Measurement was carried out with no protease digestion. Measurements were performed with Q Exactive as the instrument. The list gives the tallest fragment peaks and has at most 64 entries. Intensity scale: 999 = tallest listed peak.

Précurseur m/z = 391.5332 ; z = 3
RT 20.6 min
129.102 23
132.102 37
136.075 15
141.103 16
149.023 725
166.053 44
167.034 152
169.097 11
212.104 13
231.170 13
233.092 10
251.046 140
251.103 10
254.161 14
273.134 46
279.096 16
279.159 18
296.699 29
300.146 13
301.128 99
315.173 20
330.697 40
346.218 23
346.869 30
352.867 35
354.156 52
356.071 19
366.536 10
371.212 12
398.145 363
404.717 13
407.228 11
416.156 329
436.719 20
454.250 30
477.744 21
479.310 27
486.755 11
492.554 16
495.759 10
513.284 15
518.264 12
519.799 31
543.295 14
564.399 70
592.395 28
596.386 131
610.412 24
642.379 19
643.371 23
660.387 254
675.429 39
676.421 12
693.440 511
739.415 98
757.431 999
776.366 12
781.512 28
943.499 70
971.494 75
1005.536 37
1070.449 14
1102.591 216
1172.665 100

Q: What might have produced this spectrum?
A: HYDPPRKLM(+15.99) (prob. 99%)

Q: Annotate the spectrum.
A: imm Y (136.075), y1 (166.053), internal-YD-CO (251.103), internal-PR (254.161), a2 (273.134), internal-YD (279.096), b2 (301.128), y5++ (330.697), b3-H2O (398.145), y3 (407.228), b3 (416.156), internal-PPRK (479.310), b8-NH3++ (495.759), y8++ (518.264), internal-PPRKL (592.395), y5-CH4SO (596.386), y5-NH3 (643.371), y5 (660.387), y6-CH4SO (693.440), y6 (757.431)

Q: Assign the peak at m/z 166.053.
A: The ion y1 accounts for m/z 166.053: the last residue (M), charge 1+.

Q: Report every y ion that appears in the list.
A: y1, y3, y5, y6 and y8.